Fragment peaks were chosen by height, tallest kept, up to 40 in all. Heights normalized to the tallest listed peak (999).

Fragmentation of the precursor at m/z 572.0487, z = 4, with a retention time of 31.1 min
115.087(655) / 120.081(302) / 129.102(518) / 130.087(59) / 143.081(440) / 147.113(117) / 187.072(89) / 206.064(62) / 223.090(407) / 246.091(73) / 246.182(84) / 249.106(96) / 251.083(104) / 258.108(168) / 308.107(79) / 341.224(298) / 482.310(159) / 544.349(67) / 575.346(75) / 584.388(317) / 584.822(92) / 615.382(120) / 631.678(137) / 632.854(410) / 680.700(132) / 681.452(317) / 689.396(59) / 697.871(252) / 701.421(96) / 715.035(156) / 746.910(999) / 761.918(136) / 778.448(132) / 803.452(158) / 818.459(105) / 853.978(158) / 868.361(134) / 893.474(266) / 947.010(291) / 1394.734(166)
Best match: AACFGEALKPEFKDYAAQVVK (secure)
Mods: none
Calculated monoisotopic mass: 2284.1562 Da
Mass error: +4.2 ppm
Share of listed intensity explained: 63%
Backbone bonds with an ion: 14 of 20
Explained peaks: y(1) 147.113 | y(2) 246.182 | y(5) 544.349 | y(6) 615.382 | y(7) 778.448 | y(8) 893.474 | y(10)(2+) 584.822 | y(12) 1394.734 | y(12)(2+) 697.871 | y(13)(2+) 761.918 | y(14)(2+) 818.459 | y(15)(2+) 853.978 | y(17)(2+) 947.010 | y(17)(3+) 631.678 | y(18)(3+) 680.700 | y(19)(3+) 715.035 | b(2) 143.081 | b(3) 246.091 | y(1)-H2O 129.102 | y(1)-NH3 130.087 | a(2) 115.087 | int GE 187.072 | int CF-CO 223.090 | int CF 251.083 | int GEA 258.108 | int CFG 308.107 | immonium F 120.081

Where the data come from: The origin of the sample is Akkermansia muciniphila ATCC BAA-835. Protein cleavage by trypsin. Which instrument and fragmentation? Orbitrap Exploris 480 and HCD.